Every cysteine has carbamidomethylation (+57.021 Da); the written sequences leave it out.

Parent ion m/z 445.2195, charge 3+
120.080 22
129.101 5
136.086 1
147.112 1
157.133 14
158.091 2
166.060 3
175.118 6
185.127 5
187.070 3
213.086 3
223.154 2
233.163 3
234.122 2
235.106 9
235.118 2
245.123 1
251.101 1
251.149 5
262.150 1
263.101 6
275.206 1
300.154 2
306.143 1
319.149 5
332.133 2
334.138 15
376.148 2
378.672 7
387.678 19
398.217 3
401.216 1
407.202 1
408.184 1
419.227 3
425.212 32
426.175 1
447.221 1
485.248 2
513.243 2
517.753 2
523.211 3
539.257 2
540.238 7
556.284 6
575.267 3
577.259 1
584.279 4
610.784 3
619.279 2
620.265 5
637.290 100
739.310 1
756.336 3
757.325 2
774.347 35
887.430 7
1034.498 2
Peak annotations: {"imm. F": 120.080, "a2": 157.133, "y1-17": 158.091, "y1": 175.118, "b2": 185.127, "int. AD": 187.070, "int. PD": 213.086, "int. IH-28": 223.154, "int. DF-28": 235.106, "int. HP": 235.118, "y2-17": 245.123, "int. YS": 251.101, "int. IH": 251.149, "y2": 262.150, "int. DF": 263.101, "b3": 300.154, "y5(2+)": 319.149, "int. ADF": 334.138, "int. PDY": 376.148, "y6-18(2+)": 378.672, "y6(2+)": 387.678, "int. FIH": 398.217, "y3-18": 407.202, "y3-17": 408.184, "a4": 419.227, "y3": 425.212, "b4": 447.221, "int. DFIH": 513.243, "y8(2+)": 517.753, "y4-17": 523.211, "y4": 540.238, "y9(2+)": 575.267, "y10(2+)": 610.784, "y5-18": 619.279, "y5-17": 620.265, "y5": 637.290, "y6-18": 756.336, "y6-17": 757.325, "y6": 774.347, "y7": 887.430, "y8": 1034.498}
Assignment: IADFIHPDYSR
Est. probability: 99%
PTMs: none; Chemical formula: C61H88N16O18; Mass error: -7.2 ppm; Explained intensity: 90%; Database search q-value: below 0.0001; From protein: Diacylglycerol kinase (Fjoh_2113, A5FI24); Taxon: Flavobacterium johnsoniae; Order taken from the database: none

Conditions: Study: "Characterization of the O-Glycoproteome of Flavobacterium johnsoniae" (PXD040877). Source organism: Flavobacterium johnsoniae UW101. The enzyme used for digestion was trypsin. The peptides were measured on Orbitrap Fusion Lumos.